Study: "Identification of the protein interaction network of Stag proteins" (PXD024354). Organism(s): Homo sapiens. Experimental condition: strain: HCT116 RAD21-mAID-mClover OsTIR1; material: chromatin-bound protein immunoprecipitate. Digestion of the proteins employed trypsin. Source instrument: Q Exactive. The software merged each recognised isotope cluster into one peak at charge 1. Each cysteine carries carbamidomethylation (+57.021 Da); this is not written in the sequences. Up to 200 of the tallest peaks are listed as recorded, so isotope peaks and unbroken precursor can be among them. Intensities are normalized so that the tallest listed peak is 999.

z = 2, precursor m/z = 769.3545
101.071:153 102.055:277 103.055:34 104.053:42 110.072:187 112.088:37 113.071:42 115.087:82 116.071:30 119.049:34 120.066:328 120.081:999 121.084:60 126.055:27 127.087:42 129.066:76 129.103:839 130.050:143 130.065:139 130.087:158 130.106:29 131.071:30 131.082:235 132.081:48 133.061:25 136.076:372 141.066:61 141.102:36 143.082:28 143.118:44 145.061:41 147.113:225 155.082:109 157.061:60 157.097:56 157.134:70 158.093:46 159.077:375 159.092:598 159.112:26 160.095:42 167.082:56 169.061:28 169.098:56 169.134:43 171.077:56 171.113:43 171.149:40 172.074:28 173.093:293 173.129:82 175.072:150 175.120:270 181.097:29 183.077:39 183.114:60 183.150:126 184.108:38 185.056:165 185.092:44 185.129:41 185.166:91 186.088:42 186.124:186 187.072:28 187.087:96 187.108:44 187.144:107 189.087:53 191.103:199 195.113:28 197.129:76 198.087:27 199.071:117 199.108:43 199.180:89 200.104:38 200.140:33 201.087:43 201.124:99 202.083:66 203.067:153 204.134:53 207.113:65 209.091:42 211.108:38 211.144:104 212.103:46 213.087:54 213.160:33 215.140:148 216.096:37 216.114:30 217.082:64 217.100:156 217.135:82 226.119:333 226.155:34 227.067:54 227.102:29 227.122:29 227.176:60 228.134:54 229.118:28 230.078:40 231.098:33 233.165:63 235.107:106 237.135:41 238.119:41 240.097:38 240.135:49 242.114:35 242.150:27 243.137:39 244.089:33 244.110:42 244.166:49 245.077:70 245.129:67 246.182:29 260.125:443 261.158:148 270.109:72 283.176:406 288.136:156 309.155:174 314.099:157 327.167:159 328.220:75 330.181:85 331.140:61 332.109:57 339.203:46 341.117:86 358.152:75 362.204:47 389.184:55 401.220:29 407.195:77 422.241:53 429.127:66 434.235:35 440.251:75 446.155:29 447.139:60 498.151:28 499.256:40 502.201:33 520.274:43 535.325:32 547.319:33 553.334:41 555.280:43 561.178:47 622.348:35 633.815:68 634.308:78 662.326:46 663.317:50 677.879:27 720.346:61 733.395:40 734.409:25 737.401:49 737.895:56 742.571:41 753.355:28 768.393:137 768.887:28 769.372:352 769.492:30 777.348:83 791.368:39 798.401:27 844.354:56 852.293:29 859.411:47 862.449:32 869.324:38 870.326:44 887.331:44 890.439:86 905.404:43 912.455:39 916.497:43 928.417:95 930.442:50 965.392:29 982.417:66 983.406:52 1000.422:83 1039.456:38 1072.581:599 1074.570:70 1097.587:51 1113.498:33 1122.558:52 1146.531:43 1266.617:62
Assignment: DSEDNPQTLLFSAT, probability 90%
Elemental formula: C65H100N16O27
Precursor mass error: +0.0 ppm
Cleavages seen: 9 of 13
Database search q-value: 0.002
Precursor neutral mass: 1536.694 Da
Peptide ends: one end was not made by the enzyme
Annotated peaks:
- immonium F, 120.081
- y(3)-H2O, 260.125
- y(1), 120.066
- y(2)-H2O, 173.093
- y(1)-H2O, 102.055
- y(2), 191.103
- int(PQT-H2O), 309.155
- b(2)-H2O, 185.056
- int(PQT), 327.167
- b(3)-H2O, 314.099
- b(2), 203.067
- immonium Q, 101.071
- a(2), 175.072
- b(9), 1000.422
- y(4)-H2O, 407.195
- int(PQTL), 440.251
- b(9)-H2O, 982.417
- b(4)-H2O, 429.127
- immonium F isotope, 121.084
- b(4), 447.139
- b(3), 332.109
- b(9)-NH3, 983.406
- b(5), 561.178
- b(8), 887.331
- b(8)-NH3, 870.326
- y(5)-H2O, 520.274
- int(PQTLL), 553.334
- b(8)-H2O, 869.324
- b(10), 1113.498
- int(SEDN), 446.155
- y(7)-H2O, 734.409